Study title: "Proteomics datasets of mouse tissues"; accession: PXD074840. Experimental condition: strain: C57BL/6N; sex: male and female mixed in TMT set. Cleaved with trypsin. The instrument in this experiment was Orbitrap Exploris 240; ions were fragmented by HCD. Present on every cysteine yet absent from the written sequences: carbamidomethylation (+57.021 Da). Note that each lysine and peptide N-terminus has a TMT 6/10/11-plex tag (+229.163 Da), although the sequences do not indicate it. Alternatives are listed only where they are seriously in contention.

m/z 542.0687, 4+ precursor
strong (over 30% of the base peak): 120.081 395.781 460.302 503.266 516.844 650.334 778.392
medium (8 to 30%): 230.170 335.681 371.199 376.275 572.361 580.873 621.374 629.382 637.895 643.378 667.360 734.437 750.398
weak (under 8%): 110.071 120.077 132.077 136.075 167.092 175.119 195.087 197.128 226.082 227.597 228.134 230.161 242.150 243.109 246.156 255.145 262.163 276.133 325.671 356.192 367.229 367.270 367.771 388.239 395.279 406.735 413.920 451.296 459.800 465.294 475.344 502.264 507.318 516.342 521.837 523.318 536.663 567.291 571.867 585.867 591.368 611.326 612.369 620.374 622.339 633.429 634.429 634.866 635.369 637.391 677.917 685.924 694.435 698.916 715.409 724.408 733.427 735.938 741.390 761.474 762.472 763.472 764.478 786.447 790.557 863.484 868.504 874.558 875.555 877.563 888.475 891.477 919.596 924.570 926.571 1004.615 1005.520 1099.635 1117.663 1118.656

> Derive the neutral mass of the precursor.
M = (m/z − 1.00728) × 4 = 2164.246 Da.

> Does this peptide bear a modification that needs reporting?
No, nothing to report.

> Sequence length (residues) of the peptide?
It contains 13 residues.

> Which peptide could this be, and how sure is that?
GTDFQLNQLEGKK
Certainty: almost certain

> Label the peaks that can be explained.
| m/z | ion |
|---|---|
| 120.081 | imm(F) |
| 228.134 | int. LN |
| 230.170 | cleaved tag |
| 242.150 | int. QL |
| 243.109 | int. NQ |
| 276.133 | int. FQ |
| 356.192 | int. QLN |
| 367.270 | y2++ |
| 376.275 | y1+ |
| 388.239 | b2+ |
| 395.781 | y3++ |
| 451.296 | y4-H2O++ |
| 460.302 | y4++ |
| 503.266 | b3+ |
| 516.844 | y5++ |
| 571.867 | y6-H2O++ |
| 572.361 | y6-NH3++ |
| 580.873 | y6++ |
| 622.339 | a4+ |
| 629.382 | y7-NH3++ |
| 637.895 | y7++ |
| 650.334 | b4+ |
| 685.924 | y8-NH3++ |
| 694.435 | y8++ |
| 750.398 | a5+ |
| 778.392 | b5+ |
| 790.557 | y3+ |
| 863.484 | a6+ |
| 891.477 | b6+ |
| 919.596 | y4+ |
| 1005.520 | b7+ |